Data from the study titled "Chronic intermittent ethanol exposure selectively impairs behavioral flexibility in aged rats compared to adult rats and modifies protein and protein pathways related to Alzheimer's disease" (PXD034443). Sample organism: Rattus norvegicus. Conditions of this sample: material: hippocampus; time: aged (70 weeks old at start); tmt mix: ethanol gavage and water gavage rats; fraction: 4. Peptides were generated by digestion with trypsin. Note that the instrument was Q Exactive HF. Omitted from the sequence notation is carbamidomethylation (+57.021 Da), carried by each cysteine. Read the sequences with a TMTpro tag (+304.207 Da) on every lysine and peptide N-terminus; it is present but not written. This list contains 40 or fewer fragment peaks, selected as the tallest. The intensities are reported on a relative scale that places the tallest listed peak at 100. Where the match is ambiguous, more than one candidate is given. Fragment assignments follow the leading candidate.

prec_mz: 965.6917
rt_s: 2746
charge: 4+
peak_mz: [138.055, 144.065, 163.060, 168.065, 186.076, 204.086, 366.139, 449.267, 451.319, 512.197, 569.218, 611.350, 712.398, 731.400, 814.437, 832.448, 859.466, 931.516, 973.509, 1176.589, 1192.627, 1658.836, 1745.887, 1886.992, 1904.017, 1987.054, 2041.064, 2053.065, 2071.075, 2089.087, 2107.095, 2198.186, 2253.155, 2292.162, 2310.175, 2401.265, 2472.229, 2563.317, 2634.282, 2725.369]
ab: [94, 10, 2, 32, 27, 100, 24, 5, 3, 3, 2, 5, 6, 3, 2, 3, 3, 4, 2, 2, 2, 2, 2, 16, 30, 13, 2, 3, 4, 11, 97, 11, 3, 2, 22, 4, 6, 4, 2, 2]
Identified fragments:
- HexNAc fragment oxonium, 138.06
- HexNAc fragment oxonium, 144.07
- HexNAc-2H2O oxonium, 168.07
- HexNAc-H2O oxonium, 186.08
- HexNAc oxonium, 204.09
- HexHexNAc oxonium, 366.14
- b2, 449.27
- y1, 451.32
- HexHexNAcFuc oxonium, 512.20
- y2, 611.35
- y3, 712.40
- b5, 731.40
- b6-H2O, 814.44
- b6, 832.45
- y4, 859.47
- b7, 931.52
- y5, 973.51
- b9, 1192.63
- Y0, 1904.02
- Y1, 2107.10
- Y1+Fuc, 2253.16
- Y2, 2310.18
- Y3, 2472.23
- Y4, 2634.28
Call: GSPGQTVNFTCK with an N-glycan of about 1956 Da, composition not settled
Match confidence: good, 90%
Competing matches: none
Observed mass: 3858.738 Da